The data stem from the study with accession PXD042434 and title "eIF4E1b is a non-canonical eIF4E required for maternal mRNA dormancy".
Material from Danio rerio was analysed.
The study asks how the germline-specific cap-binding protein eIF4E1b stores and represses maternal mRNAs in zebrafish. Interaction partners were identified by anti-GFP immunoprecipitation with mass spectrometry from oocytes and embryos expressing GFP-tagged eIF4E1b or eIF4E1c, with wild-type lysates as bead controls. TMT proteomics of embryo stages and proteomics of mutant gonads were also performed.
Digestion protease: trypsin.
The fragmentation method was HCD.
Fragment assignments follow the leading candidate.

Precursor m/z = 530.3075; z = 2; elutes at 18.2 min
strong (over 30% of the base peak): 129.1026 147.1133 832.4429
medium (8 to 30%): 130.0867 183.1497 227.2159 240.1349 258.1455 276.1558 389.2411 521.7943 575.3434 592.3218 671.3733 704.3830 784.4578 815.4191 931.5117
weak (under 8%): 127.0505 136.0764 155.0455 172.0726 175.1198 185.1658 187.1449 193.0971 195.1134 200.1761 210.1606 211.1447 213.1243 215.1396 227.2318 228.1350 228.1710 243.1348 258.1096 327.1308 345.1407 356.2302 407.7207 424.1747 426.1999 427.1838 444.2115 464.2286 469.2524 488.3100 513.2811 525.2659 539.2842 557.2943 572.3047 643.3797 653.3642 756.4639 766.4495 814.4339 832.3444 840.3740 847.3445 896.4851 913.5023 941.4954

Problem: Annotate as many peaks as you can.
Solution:
- y1, 147.11
- y2, 276.16
- y3, 389.24
- y4, 488.31
- y5, 575.34
- y6, 704.38
- y7, 832.44
- y8, 931.51
- b2, 228.17
- b3, 356.23
- b5, 572.30
- b6, 671.37
- b7, 784.46
- b8, 913.50
- y1-H2O, 129.10
- y1-NH3, 130.09
- y2-H2O, 258.15
- y7-H2O, 814.43
- y7-NH3, 815.42
- y7-H2O(2+), 407.72
- b2-H2O, 210.16
- b2-NH3, 211.14
- b6-H2O, 653.36
- b7-H2O, 766.45
- a2, 200.18
- a6, 643.38
- a7, 756.46
- prec-NH3(2+), 521.79
- internal LE-CO, 215.14
- internal VQ, 228.14
- internal LE, 243.13
- internal QE, 258.11
- internal QES-H2O, 327.13
- internal QES, 345.14
- internal VQES, 444.21

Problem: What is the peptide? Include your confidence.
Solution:
- KVQESVLEK (prob. 0.99)